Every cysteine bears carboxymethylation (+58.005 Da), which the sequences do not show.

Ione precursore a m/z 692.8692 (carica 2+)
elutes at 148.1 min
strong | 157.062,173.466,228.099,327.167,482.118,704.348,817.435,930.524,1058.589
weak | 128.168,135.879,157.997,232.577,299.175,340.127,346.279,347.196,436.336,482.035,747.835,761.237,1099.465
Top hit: [Formyl]-QAVQILDELAEK
Conf.: strong
PTMs: formylation on the N-terminus
Formula: C60H101N15O22
Calculated monoisotopic mass: 1383.7246 Da
Mass error: -0.5 ppm
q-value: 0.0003
Protein: Endophilin-A2 (SH3GL1, Q99961)
Position in protein: 228-239
Protein's organism: Homo sapiens
Precursor neutral mass: 1383.724 Da
Order not shown by the fragments: D7-L9, A10-K12
Peak assignments:
157.062,b1
228.099,b2
299.175,a3
327.167,b3
347.196,y3
704.348,y6
817.435,y7
930.524,y8
1058.589,y9

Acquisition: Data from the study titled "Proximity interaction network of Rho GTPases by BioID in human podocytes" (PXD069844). The material is from Homo sapiens. Digested with trypsin. The peptides were measured on Orbitrap Fusion.